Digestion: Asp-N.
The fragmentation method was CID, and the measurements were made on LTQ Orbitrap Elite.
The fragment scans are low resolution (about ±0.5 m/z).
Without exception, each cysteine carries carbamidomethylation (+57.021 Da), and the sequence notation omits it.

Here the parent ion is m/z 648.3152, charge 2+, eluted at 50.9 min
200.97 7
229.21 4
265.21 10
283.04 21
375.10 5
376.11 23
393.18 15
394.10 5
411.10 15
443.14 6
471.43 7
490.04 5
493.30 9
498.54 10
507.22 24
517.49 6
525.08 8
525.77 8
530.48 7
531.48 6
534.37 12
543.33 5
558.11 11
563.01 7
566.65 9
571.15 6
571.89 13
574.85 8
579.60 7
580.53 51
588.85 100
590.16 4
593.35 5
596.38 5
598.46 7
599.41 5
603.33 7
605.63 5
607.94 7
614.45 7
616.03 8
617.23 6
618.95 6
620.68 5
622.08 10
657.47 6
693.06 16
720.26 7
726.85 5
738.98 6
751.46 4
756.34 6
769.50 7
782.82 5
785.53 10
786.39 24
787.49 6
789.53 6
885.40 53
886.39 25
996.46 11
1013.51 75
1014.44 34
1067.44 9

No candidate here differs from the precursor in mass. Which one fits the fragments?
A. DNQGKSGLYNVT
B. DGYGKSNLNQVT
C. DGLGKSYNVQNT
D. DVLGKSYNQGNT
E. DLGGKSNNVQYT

E, sequence DLGGKSNNVQYT.

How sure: 99%
Fragment assignments: 588.85 [b11²⁺]; 1013.51 [b10]; 885.40 [b9]; 1014.44 [b10 13C]; 886.39 [b9 13C]; 507.22 [b10²⁺]; 786.39 [b8]; 283.04 [y2]; 411.10 [y3]; 393.18 [y3-H2O]; 534.37 [y10²⁺]; 558.11 [b6]; 996.46 [b10-NH3]; 1067.44 [y10]; 200.97 [a2]; 720.26 [y6-H2O]; 787.49 [b8 13C]